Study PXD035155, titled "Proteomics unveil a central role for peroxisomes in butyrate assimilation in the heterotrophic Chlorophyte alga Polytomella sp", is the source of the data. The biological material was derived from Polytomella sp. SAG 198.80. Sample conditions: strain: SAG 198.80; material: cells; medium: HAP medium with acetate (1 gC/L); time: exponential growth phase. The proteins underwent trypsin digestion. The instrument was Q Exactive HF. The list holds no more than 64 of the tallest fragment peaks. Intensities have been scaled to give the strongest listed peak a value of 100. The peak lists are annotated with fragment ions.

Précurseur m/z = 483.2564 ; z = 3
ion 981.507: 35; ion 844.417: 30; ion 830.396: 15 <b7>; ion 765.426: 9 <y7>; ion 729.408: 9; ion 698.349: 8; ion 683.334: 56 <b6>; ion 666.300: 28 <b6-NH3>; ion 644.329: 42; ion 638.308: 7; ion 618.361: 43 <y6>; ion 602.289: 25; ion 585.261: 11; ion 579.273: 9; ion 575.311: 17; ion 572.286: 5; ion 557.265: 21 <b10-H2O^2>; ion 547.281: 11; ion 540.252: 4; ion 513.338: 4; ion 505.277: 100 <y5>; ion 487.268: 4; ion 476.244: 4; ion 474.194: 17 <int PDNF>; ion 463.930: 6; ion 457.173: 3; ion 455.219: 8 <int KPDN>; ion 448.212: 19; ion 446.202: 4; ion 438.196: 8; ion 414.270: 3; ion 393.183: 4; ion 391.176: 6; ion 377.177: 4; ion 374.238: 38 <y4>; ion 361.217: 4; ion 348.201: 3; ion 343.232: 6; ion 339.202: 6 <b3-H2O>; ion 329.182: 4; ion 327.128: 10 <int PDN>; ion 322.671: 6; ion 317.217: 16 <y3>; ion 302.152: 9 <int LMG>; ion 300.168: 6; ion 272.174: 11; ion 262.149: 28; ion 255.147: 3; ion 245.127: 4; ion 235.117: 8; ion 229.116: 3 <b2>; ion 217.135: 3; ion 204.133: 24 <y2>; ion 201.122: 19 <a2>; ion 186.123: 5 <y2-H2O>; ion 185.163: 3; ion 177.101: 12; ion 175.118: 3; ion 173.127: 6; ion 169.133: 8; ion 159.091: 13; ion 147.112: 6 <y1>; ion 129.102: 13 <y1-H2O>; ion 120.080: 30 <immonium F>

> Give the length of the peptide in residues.
The peptide has 13 residues.

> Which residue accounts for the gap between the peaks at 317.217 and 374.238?
The gap comes to 57.021. The residue that fits is glycine (G), residue mass 57.021.

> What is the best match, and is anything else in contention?
DIKPDNFLMGLGK (99%)